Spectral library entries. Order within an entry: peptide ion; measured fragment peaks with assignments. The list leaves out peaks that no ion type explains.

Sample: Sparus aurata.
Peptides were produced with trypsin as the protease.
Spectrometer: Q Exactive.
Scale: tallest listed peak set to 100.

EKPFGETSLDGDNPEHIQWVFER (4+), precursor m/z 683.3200
226.117 36 y3^2+
240.133 50 b2-H2O
258.143 26 b2
451.228 21 y3
550.297 27 y4
670.838 32 y10^2+
671.340 36 y10^2+ isotope
688.330 17 b6
736.374 20 y5
813.881 33 y13^2+
846.428 100 y6-H2O
858.391 37 b8-H2O
864.436 45 y6
871.393 58 y14^2+
876.400 17 b8
959.512 16 y7-H2O
971.444 22 y16^2+
977.519 34 y7
1114.572 27 y8
Match confidence: fairly confident

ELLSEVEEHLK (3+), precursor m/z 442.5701
102.055 59 a1
110.071 61 H immonium
129.102 54 y1-H2O
130.086 33 y1-NH3
147.112 51 y1
215.138 82 a2
225.122 21 b2-H2O
242.185 5 y2-H2O
243.133 19 b2
260.195 26 y2
312.154 14 internal LSE-H2O
316.148 7 internal SEV
319.167 12 y5-H2O^2+
330.163 7 internal LSE
338.205 9 b3-H2O
377.706 28 y6^2+
378.139 8 internal EEH-H2O
380.190 7 internal EHL
396.150 20 internal EEH
397.254 28 y3
433.222 44 y7-H2O^2+
476.738 5 y8-H2O^2+
485.742 47 y8^2+
495.217 12 internal VEEH
508.285 8 y4-H2O
509.232 10 internal EEHL
526.296 37 y4
542.284 7 y9^2+
637.327 16 y5-H2O
655.337 88 y5
754.405 100 y6
865.434 9 y7-H2O
883.447 22 y7
970.479 35 y8
Match confidence: confident

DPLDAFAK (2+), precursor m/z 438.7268
70.066 92 P immonium
84.081 31 K-NH3 immonium
86.097 100 L/I immonium
88.039 9 a1
101.107 2 K immonium
120.080 47 F immonium
129.102 34 y1-H2O
130.086 16 y1-NH3
147.112 28 y1
183.148 11 internal PL-CO
185.091 32 a2
187.071 2 internal DA
191.117 4 internal AF-CO
195.076 2 b2-H2O
200.139 3 y2-H2O
201.122 7 y2-NH3
211.143 3 internal PL
213.086 15 b2
218.149 16 y2
219.112 3 internal AF
229.117 4 internal LD
300.153 4 internal LDA
326.169 6 b3
334.138 7 internal DAF
365.216 8 y3
381.211 14 y7^2+
397.205 2 internal PLDA
405.175 3 internal DAFA
419.227 2 y4-NH3
436.253 12 y4
551.280 23 y5
646.358 3 y6-H2O
664.363 18 y6
Match confidence: confident

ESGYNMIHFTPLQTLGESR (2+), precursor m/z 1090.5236
158.091 11 y1-NH3
175.118 23 y1
262.150 23 y2
533.194 11 b5-H2O
662.343 11 y6
664.239 18 b6-H2O
665.222 14 b6-NH3
682.246 18 b6
693.358 15 y12^2+
904.393 12 a8
932.391 20 b8
1000.539 68 y9
1079.459 13 b9
1081.517 45 prec-H2O^2+
1101.589 64 y10
1248.652 60 y11
1368.675 10 y12-NH3
1385.711 100 y12
1498.783 24 y13
Match confidence: confident

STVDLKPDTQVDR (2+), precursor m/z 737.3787
161.092 8 a2
171.076 6 b2-H2O
175.118 37 y1
189.086 23 b2
270.144 10 b3-H2O
316.148 5 internal TVD
385.170 6 b4-H2O
389.215 5 y3
403.180 28 b4
479.748 8 y8^2+
593.802 5 y10^2+
618.318 21 y5
643.338 5 y11^2+
656.288 4 internal PDTQVD
830.396 100 y7
958.489 22 y8
1071.573 6 y9
1186.594 7 y10
1187.601 7 y10 isotope
Match confidence: confident